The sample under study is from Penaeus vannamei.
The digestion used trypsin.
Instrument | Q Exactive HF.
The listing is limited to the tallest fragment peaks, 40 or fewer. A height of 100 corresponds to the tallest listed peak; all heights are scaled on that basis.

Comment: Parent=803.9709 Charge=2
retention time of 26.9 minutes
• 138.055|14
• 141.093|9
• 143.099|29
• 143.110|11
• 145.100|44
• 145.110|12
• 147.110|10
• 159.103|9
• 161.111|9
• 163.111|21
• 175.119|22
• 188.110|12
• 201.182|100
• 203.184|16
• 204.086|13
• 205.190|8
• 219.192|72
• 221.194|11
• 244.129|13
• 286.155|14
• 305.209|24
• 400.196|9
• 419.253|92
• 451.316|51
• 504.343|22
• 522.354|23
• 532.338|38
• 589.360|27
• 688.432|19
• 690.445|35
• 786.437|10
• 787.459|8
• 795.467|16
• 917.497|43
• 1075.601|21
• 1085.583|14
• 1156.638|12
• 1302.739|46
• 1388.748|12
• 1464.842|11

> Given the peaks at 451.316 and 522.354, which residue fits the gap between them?
Delta = 71.038; match: alanine (A) (residue mass 71.037).

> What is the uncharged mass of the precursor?
1605.927 Da, i.e. (m/z − 1.00728) × 2.

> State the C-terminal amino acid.
Lysine [K].

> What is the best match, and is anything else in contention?
(+304.21)-NIGVDNPAAK(+304.21)
Probability correct: 99%

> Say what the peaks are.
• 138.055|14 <none>
• 141.093|9 <none>
• 143.099|29 <none>
• 143.110|11 <none>
• 145.100|44 <none>
• 145.110|12 <none>
• 147.110|10 <none>
• 159.103|9 <none>
• 161.111|9 <none>
• 163.111|21 <none>
• 175.119|22 <none>
• 188.110|12 <none>
• 201.182|100 <none>
• 203.184|16 <none>
• 204.086|13 <none>
• 205.190|8 <none>
• 219.192|72 <none>
• 221.194|11 <none>
• 244.129|13 <none>
• 286.155|14 <none>
• 305.209|24 <cleaved tag>
• 400.196|9 <none>
• 419.253|92 <b1>
• 451.316|51 <y1>
• 504.343|22 <a2>
• 522.354|23 <y2>
• 532.338|38 <b2>
• 589.360|27 <b3>
• 688.432|19 <b4>
• 690.445|35 <y4>
• 786.437|10 <b5-NH3>
• 787.459|8 <y5-NH3>
• 795.467|16 <precursor-NH3²⁺>
• 917.497|43 <b6>
• 1075.601|21 <y8>
• 1085.583|14 <b8>
• 1156.638|12 <b9>
• 1302.739|46 <none>
• 1388.748|12 <none>
• 1464.842|11 <none>

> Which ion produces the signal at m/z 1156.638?
m/z 1156.638: b9, the first 9 residues (NIGVDNPAA), charge 1+.